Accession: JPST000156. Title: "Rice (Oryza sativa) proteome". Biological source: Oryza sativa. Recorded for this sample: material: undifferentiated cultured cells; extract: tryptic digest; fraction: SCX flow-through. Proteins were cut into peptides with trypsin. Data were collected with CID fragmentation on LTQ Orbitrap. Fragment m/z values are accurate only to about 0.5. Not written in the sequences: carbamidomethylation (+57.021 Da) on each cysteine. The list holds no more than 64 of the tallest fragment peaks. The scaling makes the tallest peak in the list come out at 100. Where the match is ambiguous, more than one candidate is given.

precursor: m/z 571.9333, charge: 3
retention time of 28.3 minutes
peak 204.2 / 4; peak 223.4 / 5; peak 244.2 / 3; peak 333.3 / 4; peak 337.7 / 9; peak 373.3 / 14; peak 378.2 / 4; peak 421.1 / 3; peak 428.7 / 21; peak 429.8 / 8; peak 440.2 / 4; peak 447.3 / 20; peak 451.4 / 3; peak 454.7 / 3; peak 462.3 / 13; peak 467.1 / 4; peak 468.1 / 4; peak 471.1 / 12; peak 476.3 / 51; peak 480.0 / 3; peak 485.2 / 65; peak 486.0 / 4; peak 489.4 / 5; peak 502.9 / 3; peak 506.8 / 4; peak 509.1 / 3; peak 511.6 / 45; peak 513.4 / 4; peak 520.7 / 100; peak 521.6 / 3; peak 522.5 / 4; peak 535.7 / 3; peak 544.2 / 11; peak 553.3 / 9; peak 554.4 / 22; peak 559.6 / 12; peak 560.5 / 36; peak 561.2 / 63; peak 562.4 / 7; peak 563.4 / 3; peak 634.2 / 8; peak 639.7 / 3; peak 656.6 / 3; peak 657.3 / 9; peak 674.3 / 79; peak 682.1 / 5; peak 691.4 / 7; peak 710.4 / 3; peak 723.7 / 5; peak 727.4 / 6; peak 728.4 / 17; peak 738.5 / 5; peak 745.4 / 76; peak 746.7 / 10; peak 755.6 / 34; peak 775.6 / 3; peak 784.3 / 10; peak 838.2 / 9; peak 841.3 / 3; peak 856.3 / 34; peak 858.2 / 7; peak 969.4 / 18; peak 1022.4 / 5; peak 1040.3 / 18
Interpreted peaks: y2+ +GK at 204.2; y3+ +E at 333.3; y4+ +N at 447.3; y5+ +N at 561.2; y6+ +L at 674.3; y6++ at 337.7; y7+ +A at 745.4; y7++ at 373.3; b7++ at 378.2; b8+ +T at 856.3; b8++ at 428.7; b9+ +L at 969.4; b9++ at 485.2; b10+ +A at 1040.3; b10++ at 520.7; b12++ +LN at 634.2; b13++ +N at 691.4; b14++ +E at 755.6; b15++ +G at 784.3; y5-NH3+ at 544.2; y6-NH3+ at 657.3; y7-NH3+ at 728.4; b9-H2O++ at 476.3; b10-H2O+ at 1022.4; b10-H2O++ at 511.6; b14-H2O++ at 746.7; y5+ 13C at 562.4
Best match: HIGGCDDTLALNNEGK [firm, 99%]
Mods: only the fixed ones
Precursor error: -0.4 ppm
Share of listed intensity explained: 76%
Backbone bonds with an ion: 9 of 15
From protein: Glutaredoxin-C6 (GRXC6, P55142)
Organism: Oryza sativa
Neutral mass: 1712.778 Da